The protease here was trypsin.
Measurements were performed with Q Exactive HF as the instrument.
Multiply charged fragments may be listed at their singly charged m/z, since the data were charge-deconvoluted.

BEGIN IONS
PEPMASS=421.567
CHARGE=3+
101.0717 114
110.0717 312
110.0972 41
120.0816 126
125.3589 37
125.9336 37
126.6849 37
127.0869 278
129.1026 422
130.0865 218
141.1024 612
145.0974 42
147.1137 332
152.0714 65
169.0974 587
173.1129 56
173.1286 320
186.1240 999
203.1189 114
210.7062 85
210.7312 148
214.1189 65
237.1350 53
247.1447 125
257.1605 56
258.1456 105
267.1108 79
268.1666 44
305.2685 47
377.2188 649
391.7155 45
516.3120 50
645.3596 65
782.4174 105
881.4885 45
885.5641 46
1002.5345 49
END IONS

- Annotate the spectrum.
  y1+ +K = 147.1137 | y4+ +LQQ = 516.3120 | y5+ +E = 645.3596 | y6+ +H = 782.4174 | y6++ = 391.7155 | y7+ +V = 881.4885 | b2+ +NV = 214.1189 | y1-H2O+ = 129.1026 | y1-NH3+ = 130.0865 | y2-H2O+ = 257.1605 | y2-NH3+ = 258.1456 | a2+ = 186.1240 | int VPA = 268.1666 | immonium Q = 101.0717 | immonium H = 110.0717

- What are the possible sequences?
  NVPAVHELQQK
ID confidence: confident, 99%
Could also be: nothing close